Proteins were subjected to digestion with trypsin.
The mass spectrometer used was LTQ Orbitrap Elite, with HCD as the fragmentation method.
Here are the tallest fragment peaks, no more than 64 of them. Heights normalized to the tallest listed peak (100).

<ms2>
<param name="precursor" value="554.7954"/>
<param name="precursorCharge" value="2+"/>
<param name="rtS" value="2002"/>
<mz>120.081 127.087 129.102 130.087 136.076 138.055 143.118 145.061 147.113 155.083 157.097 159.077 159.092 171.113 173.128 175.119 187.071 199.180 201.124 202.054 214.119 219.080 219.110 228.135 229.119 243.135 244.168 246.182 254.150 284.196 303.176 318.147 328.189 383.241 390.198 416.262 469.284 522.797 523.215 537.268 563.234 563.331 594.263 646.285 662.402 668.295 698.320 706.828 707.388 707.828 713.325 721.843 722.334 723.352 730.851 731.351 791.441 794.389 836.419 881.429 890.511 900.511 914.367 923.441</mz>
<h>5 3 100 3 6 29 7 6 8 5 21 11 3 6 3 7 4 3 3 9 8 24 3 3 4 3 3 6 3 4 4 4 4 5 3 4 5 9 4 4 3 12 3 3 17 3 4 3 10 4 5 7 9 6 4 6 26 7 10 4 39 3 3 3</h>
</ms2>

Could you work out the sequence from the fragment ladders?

The 2+ precursor ion, m/z 554.7954, has neutral mass 1107.576 Da.

Beginning at water plus a proton (19.018), read the y ions from the C-terminus:
y1 175.119: +156.101 = R
y2 303.176: +128.057 = Q
y3 416.262: +113.086 = L/I
y4 563.331: +147.069 = F
y5 662.402: +99.071 = V
y6 791.441: +129.039 = E
y7 890.511: +99.070 = V
Difference between MH+ and the last y ion: 218.07 = tentatively A + M(+15.99), or M + S, order unknown

The b series is read from the N-terminus and starts from a proton (1.007):
b2 219.080: +218.073 = tentatively A + M(+15.99), or M + S, order unknown
b3 318.147: +99.067 = V

Partial sequence: <218.073>VEVFLQR. L is written for L/I.

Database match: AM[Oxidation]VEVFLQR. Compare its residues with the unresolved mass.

The gap of 218.073 is AM[Oxidation], calculated 218.073.
Its calculated mass is 1107.575 Da, and the precursor gives 1107.576.

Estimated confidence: very strong
Peak assignments: 890.511 = y7 | 791.441 = y6 | 219.080 = b2 | 662.402 = y5 | 563.331 = y4 | 522.797 = precursor-CH4SO++ | 175.119 = y1 | 120.081 = F immonium | 155.083 = b2-CH4SO | 318.147 = b3 | 303.176 = y2 | 416.262 = y3 | 328.189 = int. VEV | 254.150 = b3-CH4SO